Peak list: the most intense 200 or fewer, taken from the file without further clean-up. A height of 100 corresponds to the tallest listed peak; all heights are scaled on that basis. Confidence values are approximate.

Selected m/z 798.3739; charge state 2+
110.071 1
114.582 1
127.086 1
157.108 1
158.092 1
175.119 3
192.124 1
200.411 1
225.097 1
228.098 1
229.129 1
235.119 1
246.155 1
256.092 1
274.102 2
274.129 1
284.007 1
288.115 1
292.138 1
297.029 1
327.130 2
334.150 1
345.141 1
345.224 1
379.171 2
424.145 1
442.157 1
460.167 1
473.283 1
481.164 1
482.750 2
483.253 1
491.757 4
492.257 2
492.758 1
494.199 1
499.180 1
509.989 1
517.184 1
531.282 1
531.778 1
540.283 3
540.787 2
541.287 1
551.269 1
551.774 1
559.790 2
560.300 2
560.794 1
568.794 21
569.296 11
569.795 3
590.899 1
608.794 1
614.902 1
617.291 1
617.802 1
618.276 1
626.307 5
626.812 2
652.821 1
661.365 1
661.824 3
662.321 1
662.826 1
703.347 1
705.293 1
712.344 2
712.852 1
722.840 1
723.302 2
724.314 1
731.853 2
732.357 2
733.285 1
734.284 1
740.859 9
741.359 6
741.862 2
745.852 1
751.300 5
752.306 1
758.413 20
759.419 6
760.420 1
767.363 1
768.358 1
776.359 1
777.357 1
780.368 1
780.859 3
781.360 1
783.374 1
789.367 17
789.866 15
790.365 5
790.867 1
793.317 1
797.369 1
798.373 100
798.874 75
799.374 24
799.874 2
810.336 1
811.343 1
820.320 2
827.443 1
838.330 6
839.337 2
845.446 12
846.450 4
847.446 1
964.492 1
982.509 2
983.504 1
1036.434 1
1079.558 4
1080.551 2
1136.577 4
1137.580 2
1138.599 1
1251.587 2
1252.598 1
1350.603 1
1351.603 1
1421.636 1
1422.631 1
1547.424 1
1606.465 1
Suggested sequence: N(deam)GTADGPHSPTSQVAR
Certainty: 99%
Other candidates: none found
Formula: C64H102N22O26 | Theoretical neutral mass: 1594.7336 Da | Precursor mass error: -0.2 ppm | Taxon: Homo sapiens | Observed mass: 1594.733 Da | Residues whose order the peaks leave open: none
Labelled peaks:
imm H	110.071
y1-H2O	157.108
y1-NH3	158.092
y1	175.119
internal HS	225.097
y2-NH3	229.129
internal PH	235.119
y2	246.155
b3-H2O	256.092
b3	274.102
internal GPH	292.138
b4-H2O	327.130
b4	345.141
y3	345.224
internal GPHS	379.171
b5-H2O	442.157
b5	460.167
y4	473.283
y9-H2O++	482.750
y9-H2O++ isotope	483.253
y9++	491.757
y9++ isotope	492.257
y9++ 2nd isotope	492.758
b6-H2O	499.180
b6	517.184
y10-H2O++	531.282
y10++	540.283
y10++ isotope	540.787
y10++ 2nd isotope	541.287
y11-H2O++	559.790
y11++	568.794
y11++ isotope	569.296
y11++ 2nd isotope	569.795
y12-NH3++	617.802
y12++	626.307
y12++ isotope	626.812
y13-H2O++	652.821
y6	661.365
y13++	661.824
y13++ isotope	662.321
y13++ 2nd isotope	662.826
y14-H2O++	703.347
y14++	712.344
y14++ isotope	712.852
a8	723.302
y15-H2O++	731.853
y15-H2O++ isotope	732.357
b8-H2O	733.285
b8-H2O isotope	734.284
y15++	740.859
y15++ isotope	741.359
y15++ 2nd isotope	741.862
b8	751.300
b8 isotope	752.306
y7	758.413
y7 isotope	759.419
y7 2nd isotope	760.420
precursor-H2O++	789.367
precursor-H2O++ isotope	789.866
precursor-H2O++ 2nd isotope	790.365
precursor-H2O++ 3rd isotope	790.867
precursor++	798.373
precursor++ isotope	798.874
precursor++ 2nd isotope	799.374
precursor++ 3rd isotope	799.874
a9	810.336
a9 isotope	811.343
b9-H2O	820.320
y8-H2O	827.443
b9	838.330
b9 isotope	839.337
y8	845.446
y8 isotope	846.450
y8 2nd isotope	847.446
y9-H2O	964.492
y9	982.509
y9 isotope	983.504
b11	1036.434
y10	1079.558
y11	1136.577
y11 isotope	1137.580
b14	1350.603
b14 isotope	1351.603
b15	1421.636
b15 isotope	1422.631

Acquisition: The sample is from Homo sapiens. Proteolysis: trypsin. The peptide ions were fragmented by HCD.